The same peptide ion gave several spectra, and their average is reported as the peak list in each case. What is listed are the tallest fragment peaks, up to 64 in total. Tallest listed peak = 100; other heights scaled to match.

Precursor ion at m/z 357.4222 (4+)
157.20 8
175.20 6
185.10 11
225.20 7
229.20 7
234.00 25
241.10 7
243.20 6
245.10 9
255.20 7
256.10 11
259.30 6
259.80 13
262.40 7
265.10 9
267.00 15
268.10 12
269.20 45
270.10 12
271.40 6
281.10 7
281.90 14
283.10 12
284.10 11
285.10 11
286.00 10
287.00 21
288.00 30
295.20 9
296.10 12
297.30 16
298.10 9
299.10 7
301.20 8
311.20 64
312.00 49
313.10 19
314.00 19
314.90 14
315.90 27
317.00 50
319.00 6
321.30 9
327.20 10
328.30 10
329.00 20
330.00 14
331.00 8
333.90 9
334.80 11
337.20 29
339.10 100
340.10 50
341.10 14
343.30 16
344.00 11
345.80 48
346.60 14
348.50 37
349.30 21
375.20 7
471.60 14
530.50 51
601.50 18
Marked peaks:
m/z 225.20: b2
m/z 339.10: b3
m/z 229.20: y2-17
m/z 311.20: a3
Candidate: SHNGASSGSGGGAPGVK
Match probability: 90%
Backbone bonds with an ion: 2 of 16
Order not shown by the fragments: S1-H2, G4-K17

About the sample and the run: The sample was sourced from Gallus gallus. Frag. method: CID. MS2 resolution: low (0.5 m/z tolerance).